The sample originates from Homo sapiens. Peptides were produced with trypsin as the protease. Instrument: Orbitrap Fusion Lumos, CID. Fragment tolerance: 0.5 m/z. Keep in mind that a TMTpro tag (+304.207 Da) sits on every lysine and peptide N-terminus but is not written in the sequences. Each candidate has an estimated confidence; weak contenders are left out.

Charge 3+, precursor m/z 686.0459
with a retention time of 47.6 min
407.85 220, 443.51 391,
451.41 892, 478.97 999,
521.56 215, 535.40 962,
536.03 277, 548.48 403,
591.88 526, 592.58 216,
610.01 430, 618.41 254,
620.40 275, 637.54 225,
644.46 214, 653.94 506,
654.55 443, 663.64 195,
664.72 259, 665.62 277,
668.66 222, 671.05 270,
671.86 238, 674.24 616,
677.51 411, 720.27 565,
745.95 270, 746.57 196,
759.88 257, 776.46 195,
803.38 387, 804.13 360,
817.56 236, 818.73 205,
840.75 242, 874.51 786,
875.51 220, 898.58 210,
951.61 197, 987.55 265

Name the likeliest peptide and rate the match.
* LMHQAALLGQALQDSR (confidence 99%)

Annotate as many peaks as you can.
407.85 (b4++), 443.51 (b5++), 478.97 (b6++), 535.40 (b7++), 591.88 (b8++), 618.41 (y5), 620.40 (b9++), 720.27 (b11++), 776.46 (b12++), 817.56 (y7), 840.75 (b13++), 874.51 (y8), 875.51 (y8 isotope), 987.55 (y9)

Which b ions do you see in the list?
b4, b5, b6, b7, b8, b9, b11, b12 and b13.

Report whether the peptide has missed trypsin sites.
There are none.

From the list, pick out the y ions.
y5, y7, y8 and y9.

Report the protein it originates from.
Thioredoxin reductase 1, cytoplasmic (TXNRD1, Q16881), residues 219 to 234.